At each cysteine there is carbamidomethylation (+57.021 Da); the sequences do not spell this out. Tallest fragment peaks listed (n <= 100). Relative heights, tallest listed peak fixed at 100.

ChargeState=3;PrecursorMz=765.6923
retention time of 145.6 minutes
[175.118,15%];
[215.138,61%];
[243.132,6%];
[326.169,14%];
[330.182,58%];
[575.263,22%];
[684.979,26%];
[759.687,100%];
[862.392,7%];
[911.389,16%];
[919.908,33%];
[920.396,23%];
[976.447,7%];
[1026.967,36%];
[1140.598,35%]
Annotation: y1 +R (175.12); y5²⁺ (330.18); y14²⁺ (862.39); y15²⁺ +D (919.91); y17²⁺ +TI (1026.97); y17³⁺ (684.98); b2 +EL (243.13); b9 (976.45); y15-NH3²⁺ (911.39); b3-H2O (326.17); a2 (215.14); precursor-H2O³⁺ (759.69)
Putative IDs:
- ELTIDEAGFEREMDAQRER [90%]
Modifications: none; Molecular formula: C94H151N29O36S; Source protein: Alanine--tRNA ligase (alaS, Q88EI8); Protein's organism: Pseudomonas putida; Observed mass: 2294.055 Da; Order not fixed by the main ion series: E1-L2, T3-I4, E6-F9, E10-D14, A15-E18

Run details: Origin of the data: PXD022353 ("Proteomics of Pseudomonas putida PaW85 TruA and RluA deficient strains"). Species of origin: Pseudomonas putida KT2440. Sample conditions: strain: PaW85 (KT2440 isogenic); material: whole cells; genotype: wild type; medium: M9 glucose + casamino acids; time: mid-log phase. Enzyme used for proteolysis: trypsin. Spectra were acquired on LTQ Orbitrap XL.